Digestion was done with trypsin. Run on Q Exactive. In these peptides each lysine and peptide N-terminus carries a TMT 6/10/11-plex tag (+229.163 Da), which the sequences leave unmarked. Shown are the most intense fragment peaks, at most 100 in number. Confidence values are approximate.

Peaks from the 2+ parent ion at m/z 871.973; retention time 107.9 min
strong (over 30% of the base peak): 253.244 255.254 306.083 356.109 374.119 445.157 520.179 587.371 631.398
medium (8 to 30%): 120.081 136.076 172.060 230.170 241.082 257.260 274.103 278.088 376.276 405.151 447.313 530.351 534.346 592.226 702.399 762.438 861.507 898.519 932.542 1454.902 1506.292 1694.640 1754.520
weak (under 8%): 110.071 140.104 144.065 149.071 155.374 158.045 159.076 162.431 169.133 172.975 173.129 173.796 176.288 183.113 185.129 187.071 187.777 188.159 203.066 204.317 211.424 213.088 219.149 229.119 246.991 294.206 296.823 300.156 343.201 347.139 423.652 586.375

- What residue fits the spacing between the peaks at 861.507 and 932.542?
  Observed difference: 71.035. Matching residue: alanine (A). Residue mass: 71.037.

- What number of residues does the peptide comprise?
  Residue count: 12.

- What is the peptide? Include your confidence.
  SAYPYAVMPSAK
Match probability: 0.90

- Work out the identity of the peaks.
  * 376.276 = y1 +K
* 447.313 = y2 +A
* 534.346 = y3 +S
* 631.398 = y4 +P
* 762.438 = y5 +M
* 861.507 = y6 +V
* 932.542 = y7 +A
* 136.076 = immonium Y
* 230.170 = intact tag

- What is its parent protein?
  pyruvate decarboxylase (KIW84_076681, A0A9D5A1I3, Pisum sativum), residues 297 to 308; number of other genes with the same peptide: 1.